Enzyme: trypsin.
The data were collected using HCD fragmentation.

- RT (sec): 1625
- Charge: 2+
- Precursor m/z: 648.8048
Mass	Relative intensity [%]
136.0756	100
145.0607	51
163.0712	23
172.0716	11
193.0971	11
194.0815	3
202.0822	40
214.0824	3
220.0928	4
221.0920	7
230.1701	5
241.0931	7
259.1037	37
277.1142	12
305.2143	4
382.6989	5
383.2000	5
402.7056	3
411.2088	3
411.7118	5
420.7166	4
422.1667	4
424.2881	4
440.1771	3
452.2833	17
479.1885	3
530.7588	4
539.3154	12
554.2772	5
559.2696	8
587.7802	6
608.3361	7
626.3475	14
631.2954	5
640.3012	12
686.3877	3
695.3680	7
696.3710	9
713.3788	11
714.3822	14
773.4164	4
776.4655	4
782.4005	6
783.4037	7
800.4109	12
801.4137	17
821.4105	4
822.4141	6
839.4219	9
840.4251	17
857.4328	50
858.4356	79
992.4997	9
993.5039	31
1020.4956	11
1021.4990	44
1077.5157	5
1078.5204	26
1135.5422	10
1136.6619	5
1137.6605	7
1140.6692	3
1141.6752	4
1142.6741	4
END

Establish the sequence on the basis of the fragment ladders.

Precursor record: m/z 648.8048 | charge 2+ | neutral mass 1295.595 Da.

y series from the C-terminal end, starting value H2O + H+ (19.018):
y2 163.0712: +144.0534 = possibly G + S (order not shown)
y3 220.0928: +57.0216 = G
y4 277.1142: +57.0214 = G
y5 440.1771: +163.0629 = Y
Taking the last y ion from MH+ leaves 856.43 = residues not identified by this step

The b series goes from the N-terminus, and its starting value is a proton (1.007):
b1 452.2833: +451.2760 = F with the terminal +304.21
b2 539.3154: +87.0321 = S
b3 626.3475: +87.0321 = S
b4 713.3788: +87.0313 = S
b5 800.4109: +87.0321 = S
b6 857.4328: +57.0219 = G
b7 1020.4956: +163.0628 = Y
b8 1077.5157: +57.0201 = G
Interval from the last b ion to the full peptide (MH+ less H2O): 201.08 = possibly N + S (order not shown)

So far the sequence reads (tmtpro)-FSSSSGYGG{144.0534}, with masses in place of the unread parts.

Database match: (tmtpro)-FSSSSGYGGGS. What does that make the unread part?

- GS: calculated 144.053, observed 144.0534
The whole peptide comes to 1295.595 Da, against 1295.595 measured.

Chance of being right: 0.99
Annotation:
- Imm-Y, 136.0756
- y2-H2O, 145.0607
- y2, 163.0712
- internal GGG, 172.0716
- internal GY-CO, 193.0971
- y3-H2O, 202.0822
- y3, 220.0928
- internal GY, 221.0920
- y4-H2O, 259.1037
- y4, 277.1142
- whole tag, 305.2143
- y5-H2O, 422.1667
- a1, 424.2881
- y5, 440.1771
- b1, 452.2833
- y6-H2O, 479.1885
- b2, 539.3154
- b3-H2O, 608.3361
- b3, 626.3475
- b4-H2O, 695.3680
- b4, 713.3788
- b5-H2O, 782.4005
- b5, 800.4109
- b6-H2O, 839.4219
- b6, 857.4328
- a7, 992.4997
- b7, 1020.4956
- b8, 1077.5157